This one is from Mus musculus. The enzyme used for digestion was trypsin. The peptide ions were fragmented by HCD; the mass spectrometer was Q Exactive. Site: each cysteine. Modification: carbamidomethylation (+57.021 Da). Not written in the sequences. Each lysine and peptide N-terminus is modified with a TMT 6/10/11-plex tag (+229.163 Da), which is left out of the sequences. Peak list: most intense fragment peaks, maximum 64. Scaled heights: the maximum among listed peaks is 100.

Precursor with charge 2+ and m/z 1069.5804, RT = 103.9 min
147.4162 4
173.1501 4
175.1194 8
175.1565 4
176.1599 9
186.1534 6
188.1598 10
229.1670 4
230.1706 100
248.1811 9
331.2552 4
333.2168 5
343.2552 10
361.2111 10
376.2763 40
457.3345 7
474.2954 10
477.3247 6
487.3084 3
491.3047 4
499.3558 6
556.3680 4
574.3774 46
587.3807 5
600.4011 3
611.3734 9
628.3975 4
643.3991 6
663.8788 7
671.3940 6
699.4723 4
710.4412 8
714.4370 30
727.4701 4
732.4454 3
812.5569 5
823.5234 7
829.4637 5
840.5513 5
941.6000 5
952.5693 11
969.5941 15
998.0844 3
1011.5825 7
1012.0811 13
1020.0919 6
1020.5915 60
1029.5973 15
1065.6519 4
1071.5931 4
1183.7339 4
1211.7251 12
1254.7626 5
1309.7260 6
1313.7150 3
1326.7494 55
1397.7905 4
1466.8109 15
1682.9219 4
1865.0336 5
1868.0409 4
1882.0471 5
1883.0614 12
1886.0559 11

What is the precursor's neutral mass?
From (m/z − 1.00728) × 2 we get 2137.146 Da.

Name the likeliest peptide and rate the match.
LREVIEIEDAS(ph)PTK - 99%

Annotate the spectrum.
230.1706 intact tag, 343.2552 b1, 376.2763 y1, 477.3247 y2, 499.3558 b2, 556.3680 y3-H2O, 574.3774 y3, 600.4011 a3, 611.3734 b3-NH3, 628.3975 b3, 643.3991 y4-H3PO4, 663.8788 b9^2, 699.4723 a4, 710.4412 b4-NH3, 714.4370 y5-H3PO4, 727.4701 b4, 812.5569 a5, 823.5234 b5-NH3, 829.4637 y6-H3PO4, 840.5513 b5, 941.6000 a6, 952.5693 b6-NH3, 969.5941 b6, 1020.5915 precursor-H3PO4^2, 1065.6519 b7-NH3, 1071.5931 y8-H3PO4, 1183.7339 a8, 1211.7251 b8, 1309.7260 b9-NH3, 1313.7150 y10-H3PO4, 1326.7494 b9, 1397.7905 b10, 1466.8109 b11-H3PO4

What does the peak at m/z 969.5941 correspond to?
Peak m/z 969.5941 -> b6: the first 6 residues (LREVIE), charge 1+.